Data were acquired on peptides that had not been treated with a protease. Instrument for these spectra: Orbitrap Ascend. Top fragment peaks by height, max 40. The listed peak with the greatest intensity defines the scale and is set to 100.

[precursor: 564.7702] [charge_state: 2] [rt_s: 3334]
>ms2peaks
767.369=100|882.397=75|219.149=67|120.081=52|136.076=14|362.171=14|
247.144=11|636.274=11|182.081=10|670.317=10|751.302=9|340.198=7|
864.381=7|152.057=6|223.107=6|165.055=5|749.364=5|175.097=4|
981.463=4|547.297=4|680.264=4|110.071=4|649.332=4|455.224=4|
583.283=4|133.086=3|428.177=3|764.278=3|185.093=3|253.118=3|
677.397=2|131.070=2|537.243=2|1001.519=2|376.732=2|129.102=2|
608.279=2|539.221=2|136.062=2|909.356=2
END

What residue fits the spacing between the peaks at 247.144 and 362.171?
They sit 115.027 apart, and that matches aspartate (D) (residue mass 115.027).

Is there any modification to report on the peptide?
Nope.

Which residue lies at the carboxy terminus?
It is leucine or isoleucine (L/I).

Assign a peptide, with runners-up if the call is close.
1) FVDPSQDHAL (prob. 99%)

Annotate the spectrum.
340.198 is y3 +HAL, 455.224 is y4 +D, 583.283 is y5 +Q, 670.317 is y6 +S, 767.369 is y7 +P, 882.397 is y8 +D, 981.463 is y9 +V, 247.144 is b2 +FV, 362.171 is b3 +D, 749.364 is y7-H2O, 864.381 is y8-H2O, 219.149 is a2, 185.093 is int PS, 428.177 is int DPSQ, 636.274 is int PSQDHA, 110.071 is immonium H, 120.081 is immonium F

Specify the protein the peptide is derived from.
Afadin (AFDN, P55196), residues 499 to 508.

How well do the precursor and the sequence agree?
Compared with the calculated m/z (564.7696), the error amounts to +1.0 ppm.

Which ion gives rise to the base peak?
The annotation at m/z 767.369 is y7, which stands for the last 7 residues (PSQDHAL), charge 1+.

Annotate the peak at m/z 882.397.
m/z 882.397, ion y8, the last 8 residues (DPSQDHAL), charge 1+.